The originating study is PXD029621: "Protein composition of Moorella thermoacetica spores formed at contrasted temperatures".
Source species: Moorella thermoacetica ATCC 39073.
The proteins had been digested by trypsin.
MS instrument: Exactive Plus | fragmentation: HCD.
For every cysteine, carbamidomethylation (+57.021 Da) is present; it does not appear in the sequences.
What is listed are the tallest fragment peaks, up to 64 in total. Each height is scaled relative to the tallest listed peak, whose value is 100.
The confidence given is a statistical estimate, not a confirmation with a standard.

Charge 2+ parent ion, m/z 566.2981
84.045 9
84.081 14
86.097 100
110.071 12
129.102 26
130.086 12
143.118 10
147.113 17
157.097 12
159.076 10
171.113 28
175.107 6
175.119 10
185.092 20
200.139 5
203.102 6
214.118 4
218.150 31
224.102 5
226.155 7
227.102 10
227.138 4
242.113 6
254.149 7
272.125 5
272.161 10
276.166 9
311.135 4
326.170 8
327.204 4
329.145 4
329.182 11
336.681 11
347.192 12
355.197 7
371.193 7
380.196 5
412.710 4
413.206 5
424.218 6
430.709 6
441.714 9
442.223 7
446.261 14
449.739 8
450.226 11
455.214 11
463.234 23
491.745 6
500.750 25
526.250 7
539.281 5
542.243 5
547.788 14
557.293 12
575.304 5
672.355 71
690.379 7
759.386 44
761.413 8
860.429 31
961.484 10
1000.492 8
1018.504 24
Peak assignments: 147.113: y1 +K; 218.150: y2 +A; 347.192: y3 +E; 446.261: y4 +V; 575.304: y5 +E; 672.355: y6 +P; 336.681: y6++; 759.386: y7 +S; 380.196: y7++; 860.429: y8 +T; 961.484: y9 +T; 1018.504: y10 +G; 171.113: b2 +LG; 272.161: b3 +T; 557.293: b6 +TSP; 129.102: y1-H2O; 130.086: y1-NH3; 200.139: y2-H2O; 329.182: y3-H2O; 371.193: y7-H2O++; 1000.492: y10-H2O; 500.750: y10-H2O++; 254.149: b3-H2O; 355.197: b4-H2O; 539.281: b6-H2O; 143.118: a2; 157.097: int(SP-CO); 159.076: int(GT); 175.107: int(TT-CO); 185.092: int(SP); 203.102: int(TT); 227.102: int(PE); 326.170: int(PEV); 413.206: int(SPEV); 455.214: int(PEVE); 526.250: int(PEVEA); 84.045: immonium E-H2O; 84.081: immonium K-NH3; 86.097: immonium L/I
Ranking:
1. LGTTSPEVEAK (confidence 99%)
Modifications: none
Chemical formula: C48H82N12O19
Theoretical neutral mass: 1130.5819 Da
Explained intensity: 78%
Cleavages seen: 10 of 10
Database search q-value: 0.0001
Neutral mass: 1130.582 Da
Residues whose order the peaks leave open: none